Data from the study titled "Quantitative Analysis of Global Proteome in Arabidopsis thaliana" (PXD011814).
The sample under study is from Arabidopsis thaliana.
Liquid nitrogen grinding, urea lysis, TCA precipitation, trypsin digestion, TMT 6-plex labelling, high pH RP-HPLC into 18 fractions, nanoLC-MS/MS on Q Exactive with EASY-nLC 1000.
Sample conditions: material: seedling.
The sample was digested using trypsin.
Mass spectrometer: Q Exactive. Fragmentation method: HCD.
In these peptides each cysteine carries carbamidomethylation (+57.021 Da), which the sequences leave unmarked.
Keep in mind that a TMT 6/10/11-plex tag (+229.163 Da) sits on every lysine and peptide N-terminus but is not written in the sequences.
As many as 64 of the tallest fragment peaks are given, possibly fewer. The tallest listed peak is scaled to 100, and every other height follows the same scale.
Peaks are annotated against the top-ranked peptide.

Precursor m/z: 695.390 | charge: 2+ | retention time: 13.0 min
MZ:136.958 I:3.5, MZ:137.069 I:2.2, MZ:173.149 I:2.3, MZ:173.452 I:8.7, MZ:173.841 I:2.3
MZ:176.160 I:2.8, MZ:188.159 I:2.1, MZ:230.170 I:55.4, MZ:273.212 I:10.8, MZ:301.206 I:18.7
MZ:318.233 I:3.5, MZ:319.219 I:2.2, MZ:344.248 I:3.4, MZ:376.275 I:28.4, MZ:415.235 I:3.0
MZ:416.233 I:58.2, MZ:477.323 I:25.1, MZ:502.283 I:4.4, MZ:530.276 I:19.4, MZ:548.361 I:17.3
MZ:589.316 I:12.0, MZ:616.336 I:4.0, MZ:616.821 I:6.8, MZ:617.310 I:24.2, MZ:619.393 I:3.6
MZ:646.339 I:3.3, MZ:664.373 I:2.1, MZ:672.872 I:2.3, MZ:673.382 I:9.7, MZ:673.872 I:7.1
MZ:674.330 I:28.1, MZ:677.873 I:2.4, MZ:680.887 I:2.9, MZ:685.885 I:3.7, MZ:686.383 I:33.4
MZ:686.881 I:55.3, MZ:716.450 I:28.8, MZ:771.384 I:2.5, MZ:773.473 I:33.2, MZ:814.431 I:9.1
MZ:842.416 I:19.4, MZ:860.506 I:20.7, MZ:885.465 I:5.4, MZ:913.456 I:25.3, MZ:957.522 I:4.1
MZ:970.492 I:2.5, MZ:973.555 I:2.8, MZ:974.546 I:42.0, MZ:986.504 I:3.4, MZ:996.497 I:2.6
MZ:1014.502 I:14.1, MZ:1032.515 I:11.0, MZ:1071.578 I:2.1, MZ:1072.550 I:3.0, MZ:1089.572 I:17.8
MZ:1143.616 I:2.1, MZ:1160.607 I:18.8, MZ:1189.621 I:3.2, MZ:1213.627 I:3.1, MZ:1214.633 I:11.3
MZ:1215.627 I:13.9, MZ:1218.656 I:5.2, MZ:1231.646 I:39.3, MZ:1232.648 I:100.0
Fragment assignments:
376.275	y1+ +K
477.323	y2+ +T
548.361	y3+ +A
619.393	y4+ +A
716.450	y5+ +P
773.473	y6+ +G
860.506	y7+ +S
974.546	y8+ +N
1089.572	y9+ +D
301.206	b1+ +A
416.233	b2+ +D
530.276	b3+ +N
617.310	b4+ +S
674.330	b5+ +G
771.384	b6+ +P
842.416	b7+ +A
913.456	b8+ +A
1014.502	b9+ +T
957.522	y8-NH3+
1072.550	y9-NH3+
996.497	b9-H2O+
273.212	a1+
502.283	a3+
589.316	a4+
646.339	a5+
885.465	a8+
986.504	a9+
686.383	p-H2O++
686.881	p-NH3++
230.170	tag ion
Assignment: ADNSGPAATK [99%]
Chemical formula: C53[13C]8H102N14[15N]2O20
Calculated monoisotopic mass: 1388.7665 Da
Intensity explained: 67%
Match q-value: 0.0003
Protein match: Small ribosomal subunit protein RACK1z (RACK1A, O24456)
Location: 283-292
Taxon: Arabidopsis thaliana